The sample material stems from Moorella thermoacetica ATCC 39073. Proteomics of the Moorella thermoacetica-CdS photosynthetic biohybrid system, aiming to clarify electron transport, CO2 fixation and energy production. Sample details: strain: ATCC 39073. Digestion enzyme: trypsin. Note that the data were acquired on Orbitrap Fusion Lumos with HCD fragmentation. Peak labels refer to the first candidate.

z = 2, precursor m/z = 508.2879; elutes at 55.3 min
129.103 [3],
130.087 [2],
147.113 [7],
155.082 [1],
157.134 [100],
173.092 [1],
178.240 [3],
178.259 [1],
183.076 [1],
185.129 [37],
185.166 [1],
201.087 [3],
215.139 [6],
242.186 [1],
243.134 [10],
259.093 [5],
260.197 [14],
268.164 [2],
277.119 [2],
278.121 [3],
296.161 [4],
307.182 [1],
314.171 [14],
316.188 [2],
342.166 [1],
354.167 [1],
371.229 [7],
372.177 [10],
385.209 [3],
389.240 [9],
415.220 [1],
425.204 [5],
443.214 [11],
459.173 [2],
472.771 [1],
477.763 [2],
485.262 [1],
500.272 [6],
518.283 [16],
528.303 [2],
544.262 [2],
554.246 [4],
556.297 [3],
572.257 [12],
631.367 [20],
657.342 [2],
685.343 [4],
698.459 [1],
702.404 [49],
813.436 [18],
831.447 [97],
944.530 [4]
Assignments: 129.103: y1-18 | 130.087: y1-17 | 147.113: y1 | 157.134: a2 | 173.092: internal EA-28 | 183.076: internal EA-18 | 185.129: b2 | 201.087: internal EA | 215.139: internal LE-28 | 242.186: y2-18 | 243.134: internal LE | 259.093: internal EE | 260.197: y2 | 296.161: b3-18 | 307.182: y5-18^2+ | 314.171: b3 | 316.188: y5^2+ | 354.167: internal LEE-18 | 371.229: y3-18 | 372.177: internal LEE | 385.209: b4 | 389.240: y3 | 443.214: internal EALE | 472.771: y8^2+ | 485.262: internal LEEI | 500.272: y4-18 | 518.283: y4 | 631.367: y5 | 702.404: y6 | 813.436: y7-18 | 831.447: y7 | 944.530: y8
Sequence: ALEALEEIK [very strong]
Modifications: none
Theoretical neutral mass: 1014.5597 Da
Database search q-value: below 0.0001
Stretches of unproven order: none